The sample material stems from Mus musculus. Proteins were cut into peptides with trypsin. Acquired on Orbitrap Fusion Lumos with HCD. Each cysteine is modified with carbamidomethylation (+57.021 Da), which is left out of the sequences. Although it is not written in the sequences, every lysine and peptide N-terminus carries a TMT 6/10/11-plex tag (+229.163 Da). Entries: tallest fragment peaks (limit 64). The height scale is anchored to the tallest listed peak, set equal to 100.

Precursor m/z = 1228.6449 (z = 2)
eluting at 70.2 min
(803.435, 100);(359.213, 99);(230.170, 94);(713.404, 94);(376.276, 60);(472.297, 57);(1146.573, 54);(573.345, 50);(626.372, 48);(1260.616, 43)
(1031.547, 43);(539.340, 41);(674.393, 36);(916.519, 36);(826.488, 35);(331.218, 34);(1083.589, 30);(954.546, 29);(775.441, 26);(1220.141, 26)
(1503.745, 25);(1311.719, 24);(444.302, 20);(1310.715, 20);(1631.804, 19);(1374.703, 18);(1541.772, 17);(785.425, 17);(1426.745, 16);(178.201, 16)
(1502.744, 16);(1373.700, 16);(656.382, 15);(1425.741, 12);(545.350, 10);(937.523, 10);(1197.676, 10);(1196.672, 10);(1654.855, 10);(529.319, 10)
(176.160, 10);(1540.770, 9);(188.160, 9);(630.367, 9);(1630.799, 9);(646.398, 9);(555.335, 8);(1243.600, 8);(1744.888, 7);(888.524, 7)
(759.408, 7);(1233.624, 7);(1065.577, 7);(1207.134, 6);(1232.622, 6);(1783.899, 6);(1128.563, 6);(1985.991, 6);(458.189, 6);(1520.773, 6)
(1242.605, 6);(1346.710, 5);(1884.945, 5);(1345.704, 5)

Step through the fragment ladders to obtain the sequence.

Neutral precursor mass: 2455.275 Da, from m/z 1228.6449 at charge 2+.

y series from the C-terminal end, starting value H2O + H+ (19.018):
y1 376.276: +357.258 = K(+229.16)
y2 539.340: +163.064 = Y
y3 626.372: +87.032 = S
y4 713.404: +87.032 = S
y5 826.488: +113.084 = L/I
y6 954.546: +128.058 = Q
y7 1083.589: +129.043 = E
y8 1196.672: +113.083 = L/I
y9 1310.715: +114.043 = N
y10 1425.741: +115.026 = a mass that would fit D
y11 1540.770: +115.029 = D
Step from the final y ion to the whole peptide (MH+): 915.51 = a stretch that the mass alone does not identify

We read the b series from the N-terminus, starting from a proton (1.007):
b1 359.213: +358.206 = E with the terminal +229.16
b2 472.297: +113.084 = L/I
b3 573.345: +101.048 = T
b4 674.393: +101.048 = T
b5 803.435: +129.042 = E
b6 916.519: +113.084 = L/I
b7 1031.547: +115.028 = D
b8 1146.573: +115.026 = a mass that would fit D
b9 1260.616: +114.043 = N
b10 1373.700: +113.084 = L/I
b11 1502.744: +129.044 = E
b12 1630.799: +128.055 = Q

These steps get as far as ELTTELD[115.026 Da]NLEQLSSYK, leaving the gaps open. Read L as L or I.

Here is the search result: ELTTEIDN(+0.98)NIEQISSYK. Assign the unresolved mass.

N(+0.98) accounts for the 115.026 gap (calc. 115.027).
The whole peptide comes to 2455.274 Da, against 2455.275 measured.

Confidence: 0.98
Assignments: 230.170 = tag ion; 331.218 = a1+; 359.213 = b1+; 376.276 = y1+; 444.302 = a2+; 458.189 = internal IDN(+0.98)N; 472.297 = b2+; 539.340 = y2+; 545.350 = a3+; 555.335 = b3-H2O+; 573.345 = b3+; 626.372 = y3+; 646.398 = a4+; 656.382 = b4-H2O+; 674.393 = b4+; 713.404 = y4+; 775.441 = a5+; 785.425 = b5-H2O+; 803.435 = b5+; 826.488 = y5+; 888.524 = a6+; 916.519 = b6+; 937.523 = y6-NH3+; 954.546 = y6+; 1031.547 = b7+; 1065.577 = y7-H2O+; 1083.589 = y7+; 1128.563 = b8-H2O+; 1146.573 = b8+; 1196.672 = y8+; 1197.676 = y8+ 13C; 1220.141 = precursor-NH3++; 1232.622 = a9+; 1233.624 = a9+ 13C; 1242.605 = b9-H2O+; 1243.600 = b9-NH3+; 1260.616 = b9+; 1310.715 = y9+; 1311.719 = y9+ 13C; 1345.704 = a10+; 1346.710 = a10+ 13C; 1373.700 = b10+; 1374.703 = b10+ 13C; 1425.741 = y10+; 1426.745 = y10+ 13C; 1502.744 = b11+; 1503.745 = b11+ 13C; 1540.770 = y11+; 1630.799 = b12+